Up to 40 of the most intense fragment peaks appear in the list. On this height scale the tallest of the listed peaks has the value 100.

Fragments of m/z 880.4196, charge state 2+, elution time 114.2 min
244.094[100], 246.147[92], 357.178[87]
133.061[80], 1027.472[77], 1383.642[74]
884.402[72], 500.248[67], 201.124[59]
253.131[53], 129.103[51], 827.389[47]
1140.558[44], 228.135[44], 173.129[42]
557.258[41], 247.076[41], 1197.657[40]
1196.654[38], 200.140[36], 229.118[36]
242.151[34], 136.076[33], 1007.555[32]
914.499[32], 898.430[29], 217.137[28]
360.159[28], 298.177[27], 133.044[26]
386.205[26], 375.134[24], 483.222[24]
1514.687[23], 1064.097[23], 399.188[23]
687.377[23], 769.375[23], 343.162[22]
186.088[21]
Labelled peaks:
* 133.061 = y1 +N
* 246.147 = y2 +I
* 201.124 = b2 +SL
* 386.205 = b4 +GQ
* 500.248 = b5 +N
* 827.389 = b8 +PTE
* 898.430 = b9 +A
* 1027.472 = b10 +E
* 1140.558 = b11 +L
* 1383.642 = b13 +QD
* 1514.687 = b14 +M
* 228.135 = y2-H2O
* 229.118 = y2-NH3
* 360.159 = y3-NH3
* 483.222 = b5-NH3
* 173.129 = a2
* 186.088 = internal GQ
* 242.151 = internal LQ
* 244.094 = internal QD
* 247.076 = internal DM
* 357.178 = internal LQD
* 375.134 = internal QDM
* 399.188 = internal PTEA
Top hit: SLGQNPTEAELQDMIN, firm
Elemental formula: C72H118N20O29S
Precursor mass error: +8.6 ppm
Intensity explained: 65%
Measured neutral mass: 1758.825 Da
Termini: one end was not made by the enzyme

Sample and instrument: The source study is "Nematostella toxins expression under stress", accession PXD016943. Material from Nematostella vectensis was analysed. Conditions of this sample: material: whole polyps (3 females pooled); strain: North Carolina population; treatment: control (20 °C, normal conditions). enzyme=trypsin. Instrument: Q Exactive (fragmentation by HCD).